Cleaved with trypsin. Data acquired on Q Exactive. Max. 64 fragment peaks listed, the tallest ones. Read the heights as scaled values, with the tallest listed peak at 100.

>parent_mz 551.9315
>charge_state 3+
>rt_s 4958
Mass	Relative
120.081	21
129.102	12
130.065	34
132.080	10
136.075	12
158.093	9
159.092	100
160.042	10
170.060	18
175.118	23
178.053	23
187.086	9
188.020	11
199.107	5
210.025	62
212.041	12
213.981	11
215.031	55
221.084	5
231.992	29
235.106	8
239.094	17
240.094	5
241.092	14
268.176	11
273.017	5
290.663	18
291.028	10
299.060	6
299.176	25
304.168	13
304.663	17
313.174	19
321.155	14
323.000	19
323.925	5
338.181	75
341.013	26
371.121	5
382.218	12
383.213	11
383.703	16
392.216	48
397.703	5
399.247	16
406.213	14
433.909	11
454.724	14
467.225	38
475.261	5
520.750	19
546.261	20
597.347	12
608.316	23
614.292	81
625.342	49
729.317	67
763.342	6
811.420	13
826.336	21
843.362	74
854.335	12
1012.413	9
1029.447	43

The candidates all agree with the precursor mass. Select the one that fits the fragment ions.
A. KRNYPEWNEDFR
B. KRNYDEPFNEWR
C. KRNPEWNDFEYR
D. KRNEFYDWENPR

Answer: C (KRNPEWNDFEYR).

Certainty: 99%
Assigned peaks: 159.092 is W immonium; 614.292 is y4; 338.181 is y2; 843.362 is y6; 729.317 is y5; 625.342 is b5; 1029.447 is y7; 467.225 is y3; 175.118 is y1; 608.316 is b5-17; 120.081 is F immonium; 826.336 is y6-17; 520.750 is b8^2; 313.174 is b5^2; 304.663 is b5-17^2; 399.247 is b3; 321.155 is y2-17; 406.213 is b6^2; 454.724 is b7-17^2; 304.168 is b5-18^2; 811.420 is b6; 597.347 is a5; 382.218 is b3-17; 136.075 is Y immonium; 268.176 is b2-17; 158.093 is y1-17; 1012.413 is y7-17; 763.342 is y11^2; 397.703 is b6-17^2